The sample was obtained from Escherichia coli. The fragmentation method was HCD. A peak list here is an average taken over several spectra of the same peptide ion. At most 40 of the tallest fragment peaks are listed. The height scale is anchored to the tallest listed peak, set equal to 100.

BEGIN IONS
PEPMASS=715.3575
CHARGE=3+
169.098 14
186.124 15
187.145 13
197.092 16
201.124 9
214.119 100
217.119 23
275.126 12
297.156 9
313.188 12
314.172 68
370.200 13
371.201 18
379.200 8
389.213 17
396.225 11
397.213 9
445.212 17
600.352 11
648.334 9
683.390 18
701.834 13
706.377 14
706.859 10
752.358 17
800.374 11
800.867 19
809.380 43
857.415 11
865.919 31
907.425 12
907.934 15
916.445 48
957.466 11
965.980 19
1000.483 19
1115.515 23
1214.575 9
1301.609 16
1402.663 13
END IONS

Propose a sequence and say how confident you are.
VNVTINTTSVDTNHTERDK
P(correct): 99%
Not ruled out: none

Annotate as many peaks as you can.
{"186.12": "a(2)", "197.09": "b(2)-NH3", "201.12": "internal VT", "214.12": "b(2)", "313.19": "b(3)", "396.23": "b(4)-H2O", "397.21": "b(4)-NH3", "648.33": "y(5)", "701.83": "y(12)²⁺", "752.36": "y(13)²⁺", "800.37": "y(14)-H2O²⁺", "800.87": "y(14)-NH3²⁺", "809.38": "y(14)²⁺", "857.42": "y(15)-NH3²⁺", "865.92": "y(15)²⁺", "907.93": "y(16)-NH3²⁺", "916.45": "y(16)²⁺", "957.47": "y(17)-NH3²⁺", "965.98": "y(17)²⁺", "1000.48": "y(8)", "1115.52": "y(9)", "1214.58": "y(10)", "1301.61": "y(11)", "1402.66": "y(12)"}

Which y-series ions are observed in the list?
y5, y8, y9, y10, y11, y12, y13, y14, y15, y16 and y17.

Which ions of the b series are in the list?
b2 and b3.

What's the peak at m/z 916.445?
You are looking at y(16)²⁺ at m/z 916.445, which corresponds to the last 16 residues (TINTTSVDTNHTERDK), charge 2+.